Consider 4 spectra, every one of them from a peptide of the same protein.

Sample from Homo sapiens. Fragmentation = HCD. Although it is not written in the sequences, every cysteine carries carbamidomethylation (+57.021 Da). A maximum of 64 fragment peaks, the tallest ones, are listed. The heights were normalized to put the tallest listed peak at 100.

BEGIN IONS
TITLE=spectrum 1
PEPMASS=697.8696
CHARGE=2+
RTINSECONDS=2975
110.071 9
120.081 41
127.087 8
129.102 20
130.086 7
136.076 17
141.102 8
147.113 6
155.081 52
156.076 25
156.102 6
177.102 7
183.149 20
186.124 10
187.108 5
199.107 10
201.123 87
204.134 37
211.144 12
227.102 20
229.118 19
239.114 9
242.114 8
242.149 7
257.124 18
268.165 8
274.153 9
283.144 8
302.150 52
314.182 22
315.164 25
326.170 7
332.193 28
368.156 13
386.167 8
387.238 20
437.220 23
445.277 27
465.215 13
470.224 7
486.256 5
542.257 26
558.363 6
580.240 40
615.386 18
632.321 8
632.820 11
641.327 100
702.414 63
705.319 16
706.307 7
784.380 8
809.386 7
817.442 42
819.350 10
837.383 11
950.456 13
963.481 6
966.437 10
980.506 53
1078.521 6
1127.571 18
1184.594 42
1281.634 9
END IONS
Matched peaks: {"y1 +K": 147.113, "y2 +G": 204.134, "y3 +Q": 332.193, "y4 +L": 445.277, "y5 +L": 558.363, "y6 +G": 615.386, "y7 +S": 702.414, "y8 +D": 817.442, "y9 +Y": 980.506, "y10 +F": 1127.571, "y11 +G": 1184.594, "y12^2+ +P": 641.327, "b2 +IP": 211.144, "b3 +G": 268.165, "b8": 837.383, "b9 +L": 950.456, "y1-H2O": 129.102, "y1-NH3": 130.086, "y2-H2O": 186.124, "y2-NH3": 187.108, "y3-H2O": 314.182, "y3-NH3": 315.164, "y9-NH3": 963.481, "y12-H2O^2+": 632.321, "y12-NH3^2+": 632.820, "a2": 183.149, "a8": 809.386, "int. PG-CO": 127.087, "int. PG": 155.081, "int. LQ": 242.149, "int. PGF": 302.150, "int. PGFY": 465.215, "int. PGFYD": 580.240, "imm. F": 120.081, "imm. Y": 136.076}
Sequences that fit:
* IPGFYDSGLLQGK (prob. 0.99)

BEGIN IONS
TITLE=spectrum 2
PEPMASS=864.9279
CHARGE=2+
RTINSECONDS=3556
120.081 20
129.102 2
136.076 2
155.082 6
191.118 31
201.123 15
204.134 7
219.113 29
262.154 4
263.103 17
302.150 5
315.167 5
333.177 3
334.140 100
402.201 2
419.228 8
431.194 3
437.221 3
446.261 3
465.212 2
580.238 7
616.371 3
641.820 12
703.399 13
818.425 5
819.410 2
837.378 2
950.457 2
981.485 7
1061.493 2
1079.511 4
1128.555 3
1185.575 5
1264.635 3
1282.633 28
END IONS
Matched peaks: {"y2 +GK": 204.134, "y3 +Q(+0.98)": 333.177, "y4 +L": 446.261, "y6 +GL": 616.371, "y7 +S": 703.399, "y8 +D": 818.425, "y9 +Y": 981.485, "y10 +F": 1128.555, "y11 +G": 1185.575, "y12 +P": 1282.633, "y12^2+": 641.820, "b2 +AF": 219.113, "b3 +D": 334.140, "y1-H2O": 129.102, "y3-H2O": 315.167, "a2": 191.118, "int. PG": 155.082, "int. FD": 263.103, "int. PGF": 302.150, "int. PGFY": 465.212, "int. PGFYD": 580.238, "imm. F": 120.081, "imm. Y": 136.076}
Sequences that fit:
* AFDIPGFYDSGLLQ(+0.98)GK (prob. 0.99)

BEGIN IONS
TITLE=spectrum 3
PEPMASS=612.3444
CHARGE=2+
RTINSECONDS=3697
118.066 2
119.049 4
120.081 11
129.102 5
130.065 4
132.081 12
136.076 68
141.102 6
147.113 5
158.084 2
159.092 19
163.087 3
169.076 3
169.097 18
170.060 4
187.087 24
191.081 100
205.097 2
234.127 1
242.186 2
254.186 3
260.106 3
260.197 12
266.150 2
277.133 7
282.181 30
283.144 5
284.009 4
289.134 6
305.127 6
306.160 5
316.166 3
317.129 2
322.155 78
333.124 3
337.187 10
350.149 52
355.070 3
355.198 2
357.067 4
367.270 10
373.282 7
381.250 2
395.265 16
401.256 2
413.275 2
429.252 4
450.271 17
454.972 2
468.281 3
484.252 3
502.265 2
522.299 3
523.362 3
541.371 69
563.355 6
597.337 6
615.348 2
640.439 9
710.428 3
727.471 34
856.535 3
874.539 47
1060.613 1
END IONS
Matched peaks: {"y1 +K": 147.113, "y2 +L": 260.197, "y3 +I": 373.282, "y5 +PA": 541.371, "y6 +V": 640.439, "y7 +S": 727.471, "y8 +F": 874.539, "y9 +W": 1060.613, "b2 +YW": 350.149, "y1-H2O": 129.102, "y2-H2O": 242.186, "y8-H2O": 856.535, "y9-NH3^2+": 522.299, "a2": 322.155, "int. PA-CO": 141.102, "int. PA": 169.097, "int. PAI": 282.181, "int. SVPA": 355.198, "int. VPAI": 381.250, "int. PAIL": 395.265, "imm. F": 120.081, "imm. Y": 136.076, "imm. W": 159.092}
Sequences that fit:
* YWFSVPAILK (prob. 0.99)

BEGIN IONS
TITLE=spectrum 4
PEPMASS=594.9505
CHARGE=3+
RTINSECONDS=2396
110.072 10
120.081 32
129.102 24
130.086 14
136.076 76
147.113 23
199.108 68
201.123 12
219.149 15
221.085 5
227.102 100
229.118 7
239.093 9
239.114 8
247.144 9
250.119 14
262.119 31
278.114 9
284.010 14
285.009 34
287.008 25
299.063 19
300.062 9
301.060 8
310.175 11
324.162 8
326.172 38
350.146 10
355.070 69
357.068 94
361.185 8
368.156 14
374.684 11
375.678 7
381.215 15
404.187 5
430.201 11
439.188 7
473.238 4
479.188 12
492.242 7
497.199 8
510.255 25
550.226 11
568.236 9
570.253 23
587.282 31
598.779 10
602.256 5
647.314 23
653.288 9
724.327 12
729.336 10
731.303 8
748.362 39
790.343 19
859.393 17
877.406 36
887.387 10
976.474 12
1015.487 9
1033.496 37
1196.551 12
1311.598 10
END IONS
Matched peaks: {"y1 +K": 147.113, "y2 +Y": 310.175, "y3 +A": 381.215, "y4 +E": 510.255, "y5 +H": 647.314, "y5^2+": 324.162, "y6 +T": 748.362, "y6^2+": 374.684, "y7 +E": 877.406, "y8 +V": 976.474, "y9 +G": 1033.496, "y10 +Y": 1196.551, "y10^2+": 598.779, "y12^2+ +FN": 729.336, "b2 +PE": 227.102, "b3 +V": 326.172, "b4 +F": 473.238, "b5 +N": 587.282, "y1-H2O": 129.102, "y1-NH3": 130.086, "y4-H2O": 492.242, "y7-H2O": 859.393, "y7-H2O^2+": 430.201, "y9-H2O": 1015.487, "b5-NH3": 570.253, "b7-NH3": 790.343, "a2": 199.108, "int. EV-CO": 201.123, "int. VF-CO": 219.149, "int. EV": 229.118, "int. TH": 239.114, "int. VF": 247.144, "int. NY-CO": 250.119, "int. FN": 262.119, "int. NY": 278.114, "int. ETH-H2O": 350.146, "int. VFN": 361.185, "int. ETH": 368.156, "int. ETHE": 497.199, "imm. H": 110.072, "imm. F": 120.081, "imm. Y": 136.076}
Sequences that fit:
* PEVFNYGVETHEAYK (prob. 0.99)

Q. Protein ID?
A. Ribosyldihydronicotinamide dehydrogenase [quinone] (NQO2, P16083).

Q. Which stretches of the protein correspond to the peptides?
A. PEVFNYGVETHEAYK (63-77), YWFSVPAILK (105-114), AFDIPGFYDSGLLQGK (126-141), IPGFYDSGLLQGK (129-141).

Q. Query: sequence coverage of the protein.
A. Covered: 41 of 231 residues = 18%.